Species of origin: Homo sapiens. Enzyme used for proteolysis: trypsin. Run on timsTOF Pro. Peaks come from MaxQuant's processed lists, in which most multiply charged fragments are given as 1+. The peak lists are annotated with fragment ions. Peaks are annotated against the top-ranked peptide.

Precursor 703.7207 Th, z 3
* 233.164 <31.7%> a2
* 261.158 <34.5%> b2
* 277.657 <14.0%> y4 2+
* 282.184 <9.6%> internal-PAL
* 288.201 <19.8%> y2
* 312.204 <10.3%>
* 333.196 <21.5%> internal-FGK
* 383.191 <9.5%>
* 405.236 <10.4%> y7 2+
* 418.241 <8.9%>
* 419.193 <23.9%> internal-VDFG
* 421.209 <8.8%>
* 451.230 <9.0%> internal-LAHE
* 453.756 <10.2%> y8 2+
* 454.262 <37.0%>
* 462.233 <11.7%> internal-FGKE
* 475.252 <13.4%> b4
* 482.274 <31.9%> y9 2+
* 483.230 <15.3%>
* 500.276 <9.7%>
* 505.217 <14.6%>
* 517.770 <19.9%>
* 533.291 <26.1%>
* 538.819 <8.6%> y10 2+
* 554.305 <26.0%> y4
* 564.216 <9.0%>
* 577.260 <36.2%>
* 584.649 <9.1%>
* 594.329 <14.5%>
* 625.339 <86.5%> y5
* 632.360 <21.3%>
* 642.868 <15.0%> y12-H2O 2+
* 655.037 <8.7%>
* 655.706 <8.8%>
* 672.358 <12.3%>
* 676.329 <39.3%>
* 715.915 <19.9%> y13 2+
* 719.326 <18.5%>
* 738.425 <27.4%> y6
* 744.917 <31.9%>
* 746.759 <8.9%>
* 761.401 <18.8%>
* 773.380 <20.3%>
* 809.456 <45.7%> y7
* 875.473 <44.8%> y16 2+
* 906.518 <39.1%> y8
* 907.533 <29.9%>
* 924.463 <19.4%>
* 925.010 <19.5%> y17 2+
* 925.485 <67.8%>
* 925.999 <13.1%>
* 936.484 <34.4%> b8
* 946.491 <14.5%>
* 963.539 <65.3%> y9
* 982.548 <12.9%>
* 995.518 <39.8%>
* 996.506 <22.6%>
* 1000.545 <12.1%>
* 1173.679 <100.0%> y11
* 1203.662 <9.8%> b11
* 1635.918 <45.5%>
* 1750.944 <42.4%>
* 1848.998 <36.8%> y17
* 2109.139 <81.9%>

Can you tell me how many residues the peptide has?
It has 19 residues.

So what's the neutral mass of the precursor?
Multiplying (m/z − 1.00728) by 3 gives a neutral mass of 2108.140 Da.

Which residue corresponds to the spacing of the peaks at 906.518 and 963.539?
Subtraction gives 57.021, which matches the residue mass of glycine (G) (57.021).

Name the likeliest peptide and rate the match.
FLVDFGKEPLGPALAHELR, 99%

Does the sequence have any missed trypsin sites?
missed=1; after K7.

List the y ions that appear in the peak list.
y2, y4, y5, y6, y7, y8, y9, y10, y11, y13, y16 and y17.

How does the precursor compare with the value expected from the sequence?
Since the calculated m/z is 703.7212, the error works out to -0.8 ppm.